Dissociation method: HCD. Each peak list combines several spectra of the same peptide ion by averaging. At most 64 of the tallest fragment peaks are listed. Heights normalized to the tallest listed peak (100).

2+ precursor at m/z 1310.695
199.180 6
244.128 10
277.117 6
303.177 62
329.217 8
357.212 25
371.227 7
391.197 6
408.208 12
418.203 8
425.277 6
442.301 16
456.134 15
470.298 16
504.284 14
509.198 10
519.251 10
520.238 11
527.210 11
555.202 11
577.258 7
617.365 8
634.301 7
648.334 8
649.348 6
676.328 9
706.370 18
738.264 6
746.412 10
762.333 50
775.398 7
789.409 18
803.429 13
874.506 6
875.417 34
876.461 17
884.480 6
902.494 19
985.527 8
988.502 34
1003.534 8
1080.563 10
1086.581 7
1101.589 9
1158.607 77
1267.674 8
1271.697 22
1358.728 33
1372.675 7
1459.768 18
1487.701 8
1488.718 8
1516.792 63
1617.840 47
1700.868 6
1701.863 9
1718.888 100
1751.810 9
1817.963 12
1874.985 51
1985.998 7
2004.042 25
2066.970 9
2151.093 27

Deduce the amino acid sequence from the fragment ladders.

A precursor at m/z 1310.695 with charge 2+ means a neutral mass of 2619.375 Da.

We read the y series from the C-terminus, starting from water plus a proton (19.018):
y2 303.177: +284.159 = a gap that could be Q + R
y3 418.203: +115.026 = D
y4 519.251: +101.048 = T
y6 762.333: +243.082 = a gap that could be D + Q, or E + N, or G + W
y7 875.417: +113.084 = L/I
y8 988.502: +113.085 = L/I
y9 1101.589: +113.087 = L/I
y10 1158.607: +57.018 = G
y11 1271.697: +113.090 = L/I
y12 1358.728: +87.031 = S
y13 1459.768: +101.040 = T
y14 1516.792: +57.024 = G
y15 1617.840: +101.048 = T
y16 1718.888: +101.048 = T
y17 1817.963: +99.075 = V
y18 1874.985: +57.022 = G
y19 2004.042: +129.057 = E
y20 2151.093: +147.051 = F
Final y -> MH+: 469.29 = a gap of unknown composition

b ladder, starting at 1.007 for a proton, read from the N-terminus:
b(n) 371.227: +370.220 = a gap of unknown composition
b(n) 470.298: +99.071 = V
b(n) 617.365: +147.067 = F
b(n) 746.412: +129.047 = E
b(n) 803.429: +57.017 = G
b(n) 902.494: +99.065 = V
b(n) 1003.534: +101.040 = T

Together the steps give [370.220 Da]VFEGVTTGTSLGLLL[243.082 Da]TD[284.159 Da], with each open stretch written as its mass. Leu and Ile weigh the same, so both are written L.

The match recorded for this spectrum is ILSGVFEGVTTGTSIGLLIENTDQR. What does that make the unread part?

The gap of 370.220 is ILSG, calculated 370.222.
The gap of 243.082 is EN, calculated 243.086.
The gap of 284.159 is QR, calculated 284.160.
Total: 2619.376 Da calculated, 2619.375 Da from the precursor.

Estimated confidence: confident, 99%
Identified fragments: 199.180: a2; 244.128: int(SGV); 277.117: int(FE); 303.177: y2; 357.212: int(LSGV); 371.227: b4; 391.197: int(SGVF); 418.203: y3; 442.301: a5; 470.298: b5; 519.251: y4; 617.365: b6; 746.412: b7; 762.333: y6; 803.429: b8; 874.506: a9; 875.417: y7; 884.480: b9-H2O; 902.494: b9; 985.527: b10-H2O; 988.502: y8; 1003.534: b10; 1086.581: b11-H2O; 1101.589: y9; 1158.607: y10; 1271.697: y11; 1358.728: y12; 1459.768: y13; 1516.792: y14; 1617.840: y15; 1700.868: y16-H2O; 1701.863: y16-NH3; 1718.888: y16; 1817.963: y17; 1874.985: y18; 1985.998: y19-H2O; 2004.042: y19; 2151.093: y20